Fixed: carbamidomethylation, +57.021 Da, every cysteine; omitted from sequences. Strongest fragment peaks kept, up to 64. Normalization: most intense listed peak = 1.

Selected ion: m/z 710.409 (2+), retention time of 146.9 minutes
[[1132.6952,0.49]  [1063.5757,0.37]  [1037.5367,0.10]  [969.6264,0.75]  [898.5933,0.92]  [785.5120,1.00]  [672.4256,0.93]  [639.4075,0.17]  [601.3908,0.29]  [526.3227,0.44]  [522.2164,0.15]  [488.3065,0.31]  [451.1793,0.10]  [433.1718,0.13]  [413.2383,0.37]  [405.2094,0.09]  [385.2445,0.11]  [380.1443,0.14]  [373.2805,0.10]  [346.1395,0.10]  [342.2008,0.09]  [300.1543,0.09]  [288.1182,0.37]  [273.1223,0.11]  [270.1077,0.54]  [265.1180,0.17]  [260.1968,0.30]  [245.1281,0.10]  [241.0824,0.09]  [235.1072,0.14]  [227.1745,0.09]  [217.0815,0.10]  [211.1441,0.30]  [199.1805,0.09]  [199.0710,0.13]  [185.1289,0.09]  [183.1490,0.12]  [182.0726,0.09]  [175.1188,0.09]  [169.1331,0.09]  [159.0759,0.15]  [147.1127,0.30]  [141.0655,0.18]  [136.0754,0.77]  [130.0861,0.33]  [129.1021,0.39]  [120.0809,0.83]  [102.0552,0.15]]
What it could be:
1. ASEYALLALDIIK, probability 99%
Modifications: none
Matched intensity: 75%
Cleavages seen: 11 of 12
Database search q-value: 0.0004
Order not shown by the fragments: A1-S2
Assigned peaks: imm. E = 102.0552, y1-H2O = 129.1021, y1-NH3 = 130.0861, imm. Y = 136.0754, b2-H2O = 141.0655, y1 = 147.1127, b2 = 159.0759, internal AL = 185.1289, internal SE-H2O = 199.0710, internal LL-CO = 199.1805, internal SE = 217.0815, internal LL = 227.1745, internal YA = 235.1072, y2 = 260.1968, b3-H2O = 270.1077, b3 = 288.1182, internal ALD = 300.1543, internal LDI = 342.2008, y3 = 373.2805, internal SEY = 380.1443, internal LALD = 413.2383, b4-H2O = 433.1718, b4 = 451.1793, y4 = 488.3065, b5 = 522.2164, y5 = 601.3908, y6 = 672.4256, y7 = 785.5120, y8 = 898.5933, y9 = 969.6264, y10 = 1132.6952

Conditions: The sample: organism: microbial mat metagenome (Epsilon- and Gammaproteobacteria); material: filamentous microbial biofilm; setting: shallow-water marine gas vent, about 3 m depth; extract: total protein, Laemmli buffer and urea, in-gel trypsin digest; method: label-free nanoLC-MS/MS, C18, Q Exactive HF, data-dependent acquisition. Protease used: trypsin.